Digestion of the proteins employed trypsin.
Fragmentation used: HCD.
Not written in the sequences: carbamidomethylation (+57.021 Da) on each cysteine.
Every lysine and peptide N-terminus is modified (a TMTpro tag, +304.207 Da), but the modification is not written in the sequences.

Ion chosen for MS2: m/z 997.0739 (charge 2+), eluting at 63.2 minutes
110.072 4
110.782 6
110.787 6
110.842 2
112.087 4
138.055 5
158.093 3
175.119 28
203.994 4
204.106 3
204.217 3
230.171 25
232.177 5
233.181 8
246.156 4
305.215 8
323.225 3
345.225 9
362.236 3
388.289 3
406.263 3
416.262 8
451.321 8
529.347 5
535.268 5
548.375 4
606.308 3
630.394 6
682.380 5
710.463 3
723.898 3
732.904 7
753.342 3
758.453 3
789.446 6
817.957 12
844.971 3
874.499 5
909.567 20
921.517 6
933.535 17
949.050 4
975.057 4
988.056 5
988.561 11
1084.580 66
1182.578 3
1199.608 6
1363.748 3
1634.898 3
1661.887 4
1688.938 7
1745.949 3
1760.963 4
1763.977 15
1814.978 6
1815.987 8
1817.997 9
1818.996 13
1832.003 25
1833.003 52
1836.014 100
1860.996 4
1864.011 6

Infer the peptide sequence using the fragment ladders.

The precursor, m/z 997.0739 with charge state 2+, has neutral mass 1992.133 Da.

y fragments, read from the C-terminus, starting with one water and one proton (19.018):
y1 175.119: +156.101 = R
y2 246.156: +71.037 = A
y4 416.262: +170.106 = maybe A + V, or G + L/I; order not shown
y5 529.347: +113.085 = L/I
y6 630.394: +101.047 = T
y7 758.453: +128.059 = Q
y8 921.517: +163.064 = Y
y9 1084.580: +163.063 = Y
y10 1199.608: +115.028 = D
Gap between the last y ion and the whole peptide (MH+): 793.53 = maybe G + K(+304.21), after taking off the terminal +304.21; order not shown

The b-ion series, read from the N-terminus, with a start of 1.007 (one proton):
b1 362.236: +361.229 = G with the terminal +304.21
b3 909.567: +547.331 = maybe D + K(+304.21); order not shown
b? 1363.748: +454.181 = residues left unassigned
b? 1634.898: +271.150 = residues left unassigned
From the final b ion to the whole peptide (MH+ minus water): 340.23 = residues left unassigned

The complement of y 1199.608 lies 432.30 from b 362.236: K(+304.21)
The complement of y 416.262 lies 57.01 from b 1634.898: G
The complement of y 246.156 lies 113.09 from b 1634.898: L/I

matched_peptide = GKDYYQTLGLAR; calculated_mass = 1992.129 Da. The steps do not tell L from I, so the letters chosen there are not shown by the ladders.

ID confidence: 99%
Fragment ions:
175.119,y1+
246.156,y2+
416.262,y4+
529.347,y5+
630.394,y6+
758.453,y7+
921.517,y8+
1084.580,y9+
1199.608,y10+
362.236,b1+
909.567,b3+
1363.748,b6+
682.380,b6++
732.904,b7++
789.446,b8++
1634.898,b9+
817.957,b9++
874.499,b10++
158.093,y1-NH3+
1182.578,y10-NH3+
723.898,b7-H2O++
988.561,parent-NH3++
112.087,Imm-R-NH3
305.215,whole tag